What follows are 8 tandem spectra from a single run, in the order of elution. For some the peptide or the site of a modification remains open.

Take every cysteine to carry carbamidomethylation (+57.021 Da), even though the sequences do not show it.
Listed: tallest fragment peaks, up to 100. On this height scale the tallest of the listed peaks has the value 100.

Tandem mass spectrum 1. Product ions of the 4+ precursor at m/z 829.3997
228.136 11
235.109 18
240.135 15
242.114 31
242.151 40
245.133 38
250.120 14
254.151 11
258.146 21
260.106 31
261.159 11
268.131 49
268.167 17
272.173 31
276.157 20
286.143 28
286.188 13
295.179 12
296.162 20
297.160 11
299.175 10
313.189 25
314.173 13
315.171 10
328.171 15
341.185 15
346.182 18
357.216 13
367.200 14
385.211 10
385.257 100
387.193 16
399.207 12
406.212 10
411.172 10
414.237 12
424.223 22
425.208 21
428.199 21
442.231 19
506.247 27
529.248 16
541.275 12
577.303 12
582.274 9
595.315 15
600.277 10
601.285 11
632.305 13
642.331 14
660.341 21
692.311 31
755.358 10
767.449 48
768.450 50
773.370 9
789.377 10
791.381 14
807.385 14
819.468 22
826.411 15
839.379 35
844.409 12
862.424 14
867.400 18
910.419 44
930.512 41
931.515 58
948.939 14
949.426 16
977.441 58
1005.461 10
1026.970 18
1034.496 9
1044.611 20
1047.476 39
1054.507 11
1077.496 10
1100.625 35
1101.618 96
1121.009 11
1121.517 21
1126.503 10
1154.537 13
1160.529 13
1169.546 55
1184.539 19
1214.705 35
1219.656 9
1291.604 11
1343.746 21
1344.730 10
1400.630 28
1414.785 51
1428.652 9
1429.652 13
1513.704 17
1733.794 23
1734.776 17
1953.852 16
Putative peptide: MITASVGMAIPSTVGYGYLSEHHAFGETEEK via the M+2 peak (prob. 0.99)
Explained intensity: 40%
Order taken from the database: M1-I2, A4-G7, G17-Y18, S20-E21, G26-E27, T28-E29, E30-K31
Peaks accounted for: 276.157 = y2 +EK, 506.247 = y4 +TE, 692.311 = y6 +GE, 839.379 = y7 +F, 910.419 = y8 +A, 1047.476 = y9 +H, 1184.539 = y10 +H, 1400.630 = y12 +SE, 1513.704 = y13 +L, 1733.794 = y15 +GY, 867.400 = y15 2+, 948.939 = y16 2+ +Y, 1953.852 = y17 +G, 977.441 = y17 2+, 1026.970 = y18 2+ +V, 1077.496 = y19 2+ +T, 1121.009 = y20 2+ +S, 1169.546 = y21 2+ +P, 245.133 = b2 +MI, 346.182 = b3 +T, 660.341 = b7, 791.381 = b8 +M, 862.424 = b9 +A, 258.146 = y2-H2O, 387.193 = y3-H2O, 1160.529 = y21-H2O 2+, 328.171 = b3-H2O, 399.207 = b4-H2O, 642.331 = b7-H2O, 773.370 = b8-H2O, 844.409 = b9-H2O, 260.106 = internal-GMA, 268.131 = internal-PST-H2O, 286.143 = internal-PST, 385.211 = internal-PSTV, 442.231 = internal-PSTVG, 1121.517 = y20 2+ 13C

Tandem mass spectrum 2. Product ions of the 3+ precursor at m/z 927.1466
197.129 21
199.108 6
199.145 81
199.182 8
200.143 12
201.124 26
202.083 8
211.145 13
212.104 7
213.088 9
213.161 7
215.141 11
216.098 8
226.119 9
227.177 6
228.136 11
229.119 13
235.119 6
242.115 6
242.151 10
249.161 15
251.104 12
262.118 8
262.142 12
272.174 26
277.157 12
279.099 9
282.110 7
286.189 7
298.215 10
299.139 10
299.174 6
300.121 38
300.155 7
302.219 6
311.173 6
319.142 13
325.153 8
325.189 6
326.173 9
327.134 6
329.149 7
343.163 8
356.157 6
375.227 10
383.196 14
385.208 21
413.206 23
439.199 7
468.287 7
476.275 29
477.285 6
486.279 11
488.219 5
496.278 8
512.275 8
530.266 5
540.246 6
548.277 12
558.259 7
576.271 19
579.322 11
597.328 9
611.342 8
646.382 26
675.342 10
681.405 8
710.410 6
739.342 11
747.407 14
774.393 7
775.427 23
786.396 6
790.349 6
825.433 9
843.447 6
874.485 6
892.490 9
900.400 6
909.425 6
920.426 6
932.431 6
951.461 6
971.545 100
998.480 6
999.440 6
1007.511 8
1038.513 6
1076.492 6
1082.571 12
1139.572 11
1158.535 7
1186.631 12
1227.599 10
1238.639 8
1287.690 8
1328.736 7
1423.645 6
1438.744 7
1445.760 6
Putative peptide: VVVPSDIYYGGPSGTTSQPVEGLTLDK (prob. 0.99)
Explained intensity: 46%
Order taken from the database: P4-D6, Y8-S13, G14-T15, S17-Q18, G22-L23, D26-K27
Peaks accounted for: 262.142 = y2 +DK, 375.227 = y3 +L, 476.275 = y4 +T, 646.382 = y6 +GL, 775.427 = y7 +E, 874.485 = y8 +V, 971.545 = y9 +P, 486.279 = y9 2+, 1186.631 = y11 +SQ, 1287.690 = y12 +T, 1445.760 = y14 +GT, 199.145 = b2 +VV, 298.215 = b3 +V, 597.328 = b6 +PSD, 710.410 = b7 +I, 1082.571 = y10-NH3, 579.322 = b6-H2O, 212.104 = internal-GGP, 242.115 = internal-GPS, 282.110 = internal-PSD-H2O, 299.139 = internal-GGPS, 300.121 = internal-PSD, 325.189 = internal-QPV, 326.173 = internal-PVE, 343.163 = internal-PSGT, 383.196 = internal-PVEG, 413.206 = internal-PSDI, 496.278 = internal-PVEGL, 576.271 = internal-PSDIY

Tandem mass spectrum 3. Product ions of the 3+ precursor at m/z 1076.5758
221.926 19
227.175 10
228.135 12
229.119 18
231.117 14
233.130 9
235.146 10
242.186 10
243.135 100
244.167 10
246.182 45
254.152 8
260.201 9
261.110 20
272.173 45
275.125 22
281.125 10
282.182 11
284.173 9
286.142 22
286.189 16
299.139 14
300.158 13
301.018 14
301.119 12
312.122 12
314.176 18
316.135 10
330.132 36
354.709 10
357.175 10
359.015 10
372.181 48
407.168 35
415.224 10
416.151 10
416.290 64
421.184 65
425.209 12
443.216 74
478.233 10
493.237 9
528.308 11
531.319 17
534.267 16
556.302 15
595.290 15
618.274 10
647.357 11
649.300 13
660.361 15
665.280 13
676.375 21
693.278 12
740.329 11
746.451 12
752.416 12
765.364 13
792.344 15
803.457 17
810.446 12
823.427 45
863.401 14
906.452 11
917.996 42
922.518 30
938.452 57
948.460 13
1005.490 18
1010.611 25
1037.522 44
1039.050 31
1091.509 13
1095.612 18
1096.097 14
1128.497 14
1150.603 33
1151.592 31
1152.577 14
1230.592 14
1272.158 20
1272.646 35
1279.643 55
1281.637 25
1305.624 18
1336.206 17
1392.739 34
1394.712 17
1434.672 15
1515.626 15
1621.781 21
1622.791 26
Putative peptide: IEEALKGIRPALQADGGDIELVDYEDGIVK via the M+1 peak (prob. 0.99)
Explained intensity: 53%
Order taken from the database: I1-E2, G7-R9, P10-D15, G16-D18, G27-I28, V29-K30
Peaks accounted for: 246.182 = y2 +VK, 416.290 = y4 +GI, 531.319 = y5 +D, 660.361 = y6 +E, 823.427 = y7 +Y, 938.452 = y8 +D, 1037.522 = y9 +V, 1150.603 = y10 +L, 1279.643 = y11 +E, 1392.739 = y12 +I, 1621.781 = y15 +GGD, 1272.158 = y24 2+, 1336.206 = y25 2+ +K, 243.135 = b2 +IE, 372.181 = b3 +E, 443.216 = b4 +A, 556.302 = b5 +L, 1010.611 = b9, 803.457 = b15 2+, 917.996 = b18 2+ +GGD, 1039.050 = b20 2+ +IE, 1095.612 = b21 2+ +L, 425.209 = b4-H2O, 415.224 = a4, 528.308 = a5, 229.119 = internal-DI, 242.186 = internal-LK, 282.182 = internal-PAL, 286.142 = internal-GDI, 301.119 = internal-ADGG, 312.122 = internal-EEA-H2O, 314.176 = internal-EAL, 330.132 = internal-EEA, 1622.791 = y15 13C

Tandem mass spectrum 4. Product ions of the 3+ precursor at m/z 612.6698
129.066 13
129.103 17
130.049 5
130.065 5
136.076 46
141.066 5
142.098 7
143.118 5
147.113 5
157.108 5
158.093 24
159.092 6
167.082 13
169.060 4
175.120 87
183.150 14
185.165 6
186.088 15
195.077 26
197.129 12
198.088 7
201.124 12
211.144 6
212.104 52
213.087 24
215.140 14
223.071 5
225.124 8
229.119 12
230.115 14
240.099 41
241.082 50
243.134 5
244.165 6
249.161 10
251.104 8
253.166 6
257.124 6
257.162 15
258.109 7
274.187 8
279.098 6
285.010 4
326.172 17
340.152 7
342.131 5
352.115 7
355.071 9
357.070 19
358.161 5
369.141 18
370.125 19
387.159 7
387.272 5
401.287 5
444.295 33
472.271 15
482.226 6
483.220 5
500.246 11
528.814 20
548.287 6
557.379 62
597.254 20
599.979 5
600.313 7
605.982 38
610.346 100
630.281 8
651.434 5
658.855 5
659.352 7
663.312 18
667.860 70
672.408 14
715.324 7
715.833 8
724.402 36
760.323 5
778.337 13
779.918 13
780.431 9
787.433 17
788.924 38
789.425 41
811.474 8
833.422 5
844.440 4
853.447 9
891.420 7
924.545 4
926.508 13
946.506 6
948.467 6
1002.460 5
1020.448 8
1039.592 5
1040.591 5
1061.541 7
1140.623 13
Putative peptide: NAAPLDISEICHIIIR via the M+1 peak (prob. 0.90)
Explained intensity: 14%
Order taken from the database: N1-A2, P4-I7, S8-E9, H12-I13
Peaks accounted for: 175.120 = y1 +R, 401.287 = y3 +II, 651.434 = y5 +HI, 811.474 = y6 +C, 924.545 = y7 +I, 1140.623 = y9 +SE, 186.088 = b2 +NA, 257.124 = b3 +A, 157.108 = y1-H2O, 169.060 = b2-NH3, 240.099 = b3-NH3, 158.093 = a2

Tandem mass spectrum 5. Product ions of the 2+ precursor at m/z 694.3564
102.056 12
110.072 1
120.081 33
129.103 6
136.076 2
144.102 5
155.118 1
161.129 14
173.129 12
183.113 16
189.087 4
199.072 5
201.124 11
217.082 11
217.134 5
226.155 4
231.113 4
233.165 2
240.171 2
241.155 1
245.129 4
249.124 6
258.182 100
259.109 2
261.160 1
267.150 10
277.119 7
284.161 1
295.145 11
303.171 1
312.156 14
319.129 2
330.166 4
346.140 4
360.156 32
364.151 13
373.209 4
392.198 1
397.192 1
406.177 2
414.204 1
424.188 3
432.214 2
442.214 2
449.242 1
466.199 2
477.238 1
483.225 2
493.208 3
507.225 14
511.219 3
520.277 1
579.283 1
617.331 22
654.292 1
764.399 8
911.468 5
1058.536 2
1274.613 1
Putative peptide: no confident match

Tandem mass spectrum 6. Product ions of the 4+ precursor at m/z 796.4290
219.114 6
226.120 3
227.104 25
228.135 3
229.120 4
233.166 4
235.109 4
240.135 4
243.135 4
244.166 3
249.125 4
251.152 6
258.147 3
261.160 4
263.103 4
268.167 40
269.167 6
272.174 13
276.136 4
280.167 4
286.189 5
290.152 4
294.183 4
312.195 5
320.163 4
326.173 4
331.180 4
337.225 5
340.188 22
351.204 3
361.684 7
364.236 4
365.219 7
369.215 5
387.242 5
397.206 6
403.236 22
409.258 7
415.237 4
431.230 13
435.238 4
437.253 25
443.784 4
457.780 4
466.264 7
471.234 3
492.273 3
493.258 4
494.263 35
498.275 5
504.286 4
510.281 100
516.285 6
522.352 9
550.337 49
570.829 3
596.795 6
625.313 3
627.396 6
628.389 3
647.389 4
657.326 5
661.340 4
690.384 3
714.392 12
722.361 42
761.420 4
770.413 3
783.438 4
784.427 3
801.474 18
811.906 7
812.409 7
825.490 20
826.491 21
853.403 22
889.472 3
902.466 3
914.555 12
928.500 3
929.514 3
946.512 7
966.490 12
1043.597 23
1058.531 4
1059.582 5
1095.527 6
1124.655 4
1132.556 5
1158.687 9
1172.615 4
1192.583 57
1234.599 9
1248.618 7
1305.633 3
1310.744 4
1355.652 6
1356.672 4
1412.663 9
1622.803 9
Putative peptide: SVLHLPPGIEPVAFTPLGYPEIMPDPTHR via the M+2 peak (prob. 0.99)
Explained intensity: 68%
Order taken from the database: S1-H4, P7-G8, V12-A13, F14-T15, P16-L17, P26-R29
Peaks accounted for: 510.281 = y4, 625.313 = y5 +D, 722.361 = y6 +P, 361.684 = y6 2+, 853.403 = y7 +M, 966.490 = y8 +I, 1095.527 = y9 +E, 1192.583 = y10 +P, 596.795 = y10 2+, 1355.652 = y11 +Y, 1412.663 = y12 +G, 1622.803 = y14 +PL, 811.906 = y14 2+, 437.253 = b4, 550.337 = b5 +L, 647.389 = b6 +P, 801.474 = b8 +PG, 914.555 = b9 +I, 457.780 = b9 2+, 1043.597 = b10 +E, 570.829 = b11 2+ +P, 1310.744 = b13 +VA, 492.273 = y4-H2O, 493.258 = y4-NH3, 409.258 = a4, 219.114 = internal-AF, 227.104 = internal-EP, 243.135 = internal-IE, 249.125 = internal-FT, 251.152 = internal-LH, 268.167 = internal-PGI, 294.183 = internal-TPL-H2O, 312.195 = internal-TPL, 320.163 = internal-AFT, 326.173 = internal-EPV, 340.188 = internal-IEP, 364.236 = internal-LHL, 365.219 = internal-LPPG, 369.215 = internal-TPLG, 415.237 = internal-PVAF, 431.230 = internal-PLGY, 494.263 = internal-PPGIE, 516.285 = internal-PVAFT, 657.326 = internal-PLGYPE, 812.409 = y14 2+ 13C

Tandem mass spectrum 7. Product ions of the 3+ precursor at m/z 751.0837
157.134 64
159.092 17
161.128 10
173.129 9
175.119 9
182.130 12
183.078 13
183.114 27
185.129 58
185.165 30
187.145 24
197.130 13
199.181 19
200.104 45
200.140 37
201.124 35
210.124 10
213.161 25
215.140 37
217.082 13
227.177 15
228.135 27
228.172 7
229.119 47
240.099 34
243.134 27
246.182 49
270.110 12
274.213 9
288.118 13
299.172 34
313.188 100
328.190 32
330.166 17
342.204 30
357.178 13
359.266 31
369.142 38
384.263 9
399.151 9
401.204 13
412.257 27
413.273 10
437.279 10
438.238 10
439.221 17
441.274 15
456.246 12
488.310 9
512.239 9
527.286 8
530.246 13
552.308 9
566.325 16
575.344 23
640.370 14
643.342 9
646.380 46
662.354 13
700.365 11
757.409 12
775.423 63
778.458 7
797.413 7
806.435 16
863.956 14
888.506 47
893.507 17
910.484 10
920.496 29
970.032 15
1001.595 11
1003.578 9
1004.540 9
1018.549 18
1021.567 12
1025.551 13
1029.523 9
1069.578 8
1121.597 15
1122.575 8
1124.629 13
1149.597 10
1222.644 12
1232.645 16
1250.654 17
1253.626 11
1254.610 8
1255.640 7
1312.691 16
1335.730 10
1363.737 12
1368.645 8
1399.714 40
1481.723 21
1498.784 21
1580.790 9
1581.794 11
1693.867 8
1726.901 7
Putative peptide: no confident match

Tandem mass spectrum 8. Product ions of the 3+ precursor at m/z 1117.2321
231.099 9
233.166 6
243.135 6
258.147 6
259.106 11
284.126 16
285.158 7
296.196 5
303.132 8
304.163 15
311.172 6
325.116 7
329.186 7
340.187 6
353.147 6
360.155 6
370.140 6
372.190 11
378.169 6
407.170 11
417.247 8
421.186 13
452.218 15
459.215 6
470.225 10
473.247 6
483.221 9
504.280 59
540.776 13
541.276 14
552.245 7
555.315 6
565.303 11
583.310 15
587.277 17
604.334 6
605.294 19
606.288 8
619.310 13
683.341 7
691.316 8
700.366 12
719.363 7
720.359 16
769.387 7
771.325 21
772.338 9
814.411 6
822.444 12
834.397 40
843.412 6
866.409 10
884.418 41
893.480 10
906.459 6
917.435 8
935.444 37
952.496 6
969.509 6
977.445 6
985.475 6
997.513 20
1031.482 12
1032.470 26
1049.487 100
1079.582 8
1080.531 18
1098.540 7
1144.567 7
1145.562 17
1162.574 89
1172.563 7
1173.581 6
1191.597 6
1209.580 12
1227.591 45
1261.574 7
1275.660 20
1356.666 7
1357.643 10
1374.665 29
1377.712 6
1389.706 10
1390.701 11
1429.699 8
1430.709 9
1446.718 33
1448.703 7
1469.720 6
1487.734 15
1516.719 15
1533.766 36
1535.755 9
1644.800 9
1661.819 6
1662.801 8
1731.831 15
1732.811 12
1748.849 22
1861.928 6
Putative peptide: LPEGSVWDITEFLLSQSGNLLNTNTDSLER via the M+1 peak (prob. 0.99)
Explained intensity: 73%
Order taken from the database: L1-E3, G4-V6, E29-R30
Peaks accounted for: 304.163 = y2 +ER, 417.247 = y3 +L, 504.280 = y4 +S, 619.310 = y5 +D, 720.359 = y6 +T, 834.397 = y7 +N, 935.444 = y8 +T, 1049.487 = y9 +N, 1162.574 = y10 +L, 1275.660 = y11 +L, 1389.706 = y12 +N, 1446.718 = y13 +G, 1533.766 = y14 +S, 1661.819 = y15 +Q, 1748.849 = y16 +S, 1861.928 = y17 +L, 340.187 = b3 +LPE, 583.310 = b6 +GSV, 769.387 = b7 +W, 884.418 = b8 +D, 997.513 = b9 +I, 1098.540 = b10 +T, 1227.591 = b11 +E, 1374.665 = b12 +F, 1487.734 = b13 +L, 917.435 = y8-H2O, 459.215 = y8-H2O 2+, 1031.482 = y9-H2O, 1032.470 = y9-NH3, 1144.567 = y10-H2O, 1145.562 = y10-NH3, 1429.699 = y13-NH3, 1516.719 = y14-NH3, 1644.800 = y15-NH3, 1731.831 = y16-NH3, 565.303 = b6-H2O, 866.409 = b8-H2O, 1080.531 = b10-H2O, 1209.580 = b11-H2O, 1356.666 = b12-H2O, 1469.720 = b13-H2O, 555.315 = a6, 969.509 = a9, 231.099 = internal-TE, 243.135 = internal-LE, 259.106 = internal-SGN, 284.126 = internal-PEG, 285.158 = internal-GNL, 303.132 = internal-SQS, 311.172 = internal-LSQ-H2O, 329.186 = internal-LSQ, 360.155 = internal-SQSG, 372.190 = internal-SGNL, 378.169 = internal-TEF, 470.225 = internal-PEGSV, 1390.701 = y12 13C, 1430.709 = y13-NH3 13C

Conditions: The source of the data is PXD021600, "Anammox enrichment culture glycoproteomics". Species listed for the study: Candidatus Kuenenia stuttgartensis and Candidatus Brocadia sapporoensis. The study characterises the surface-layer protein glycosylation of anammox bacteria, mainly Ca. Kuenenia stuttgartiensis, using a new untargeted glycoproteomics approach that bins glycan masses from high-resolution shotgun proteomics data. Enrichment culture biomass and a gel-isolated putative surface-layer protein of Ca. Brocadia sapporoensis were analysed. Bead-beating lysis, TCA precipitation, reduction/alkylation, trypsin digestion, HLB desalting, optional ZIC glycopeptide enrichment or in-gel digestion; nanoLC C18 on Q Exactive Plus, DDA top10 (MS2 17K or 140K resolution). Recorded for this sample: material: enrichment culture biomass. Digested with trypsin. Ions fragmented via HCD.